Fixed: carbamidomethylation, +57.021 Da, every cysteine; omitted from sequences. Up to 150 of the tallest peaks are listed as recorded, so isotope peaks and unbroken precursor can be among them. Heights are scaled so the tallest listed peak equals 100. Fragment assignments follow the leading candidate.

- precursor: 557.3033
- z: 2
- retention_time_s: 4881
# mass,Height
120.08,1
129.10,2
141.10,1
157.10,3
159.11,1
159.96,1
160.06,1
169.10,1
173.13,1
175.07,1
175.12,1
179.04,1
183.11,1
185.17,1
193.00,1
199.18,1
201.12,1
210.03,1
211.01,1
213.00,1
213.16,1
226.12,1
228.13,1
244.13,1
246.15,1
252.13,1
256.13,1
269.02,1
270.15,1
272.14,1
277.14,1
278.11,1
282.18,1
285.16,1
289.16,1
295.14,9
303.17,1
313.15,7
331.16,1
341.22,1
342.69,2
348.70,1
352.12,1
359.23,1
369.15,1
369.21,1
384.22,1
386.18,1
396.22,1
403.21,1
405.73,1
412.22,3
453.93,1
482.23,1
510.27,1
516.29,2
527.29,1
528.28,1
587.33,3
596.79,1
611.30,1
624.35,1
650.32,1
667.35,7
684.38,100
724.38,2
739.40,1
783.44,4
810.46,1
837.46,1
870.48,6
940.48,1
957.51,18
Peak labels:
y1: 175.12
y2: 289.16
y3: 403.21
y4: 516.29
y5: 587.33
y6: 684.38
y6²⁺: 342.69
y7: 783.44
y8: 870.48
y9: 957.51
b1: 157.10
b2: 244.13
b3: 331.16
y2-NH3: 272.14
y3-NH3: 386.18
y6-NH3: 667.35
y9-NH3: 940.48
b2-H2O: 226.12
b3-H2O: 313.15
b4-H2O: 412.22
a1: 129.10
a3: 303.17
int. PA-CO: 141.10
int. PA: 169.10
int. SS: 175.07
int. IN: 228.13
int. PAI: 282.18
int. PAIN: 396.22
int. PAINN: 510.27
Call: [Carbamyl]-ISSVPAINNR
Confidence in the match: 0.90
Molecular formula: C46H80N16O16
Monoisotopic mass: 1112.5938 Da
Mass error: -1.6 ppm
Share of listed intensity explained: 88%
Cleavages seen: 9 of 9
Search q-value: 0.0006
From protein: Prolargin (PRELP, P51888)
Protein positions: 303-312
Species: Homo sapiens
Residues the ladder does not order: none

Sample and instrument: Source species: Homo sapiens. Cleaved with trypsin. Acquisition was done on Q Exactive.